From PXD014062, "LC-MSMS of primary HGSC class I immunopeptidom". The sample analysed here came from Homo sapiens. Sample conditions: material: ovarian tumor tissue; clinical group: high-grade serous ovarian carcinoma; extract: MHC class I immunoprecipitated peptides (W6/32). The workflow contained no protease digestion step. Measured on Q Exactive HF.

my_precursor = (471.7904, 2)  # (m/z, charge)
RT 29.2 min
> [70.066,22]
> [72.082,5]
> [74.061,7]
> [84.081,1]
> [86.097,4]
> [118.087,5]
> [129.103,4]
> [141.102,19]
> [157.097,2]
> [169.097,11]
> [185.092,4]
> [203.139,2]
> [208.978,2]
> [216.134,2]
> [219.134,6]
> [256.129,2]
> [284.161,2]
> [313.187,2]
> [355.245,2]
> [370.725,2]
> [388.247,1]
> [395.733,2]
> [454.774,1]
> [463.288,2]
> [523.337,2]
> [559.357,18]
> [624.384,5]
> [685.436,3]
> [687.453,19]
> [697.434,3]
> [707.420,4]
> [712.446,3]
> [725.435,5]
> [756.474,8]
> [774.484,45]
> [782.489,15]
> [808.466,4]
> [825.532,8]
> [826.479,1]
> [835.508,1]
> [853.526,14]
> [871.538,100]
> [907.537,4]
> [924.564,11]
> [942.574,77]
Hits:
1) APSKSRLLA (99%)
Chemical formula: C41H75N13O12; Theoretical neutral mass: 941.5658 Da; Backbone bonds with an ion: 6 of 8; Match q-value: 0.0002; Measured neutral mass: 941.566 Da
What each peak is:
203.139 → y2
559.357 → y5
687.453 → y6
774.484 → y7
871.538 → y8
169.097 → b2
256.129 → b3
370.725 → b7^2
853.526 → b8
756.474 → y7-H2O
835.508 → b8-H2O
141.102 → a2
825.532 → a8
942.574 → prec
157.097 → internal PS-CO
185.092 → internal PS
216.134 → internal SK
313.187 → internal PSK
70.066 → imm. P
84.081 → imm. K-NH3
86.097 → imm. L/I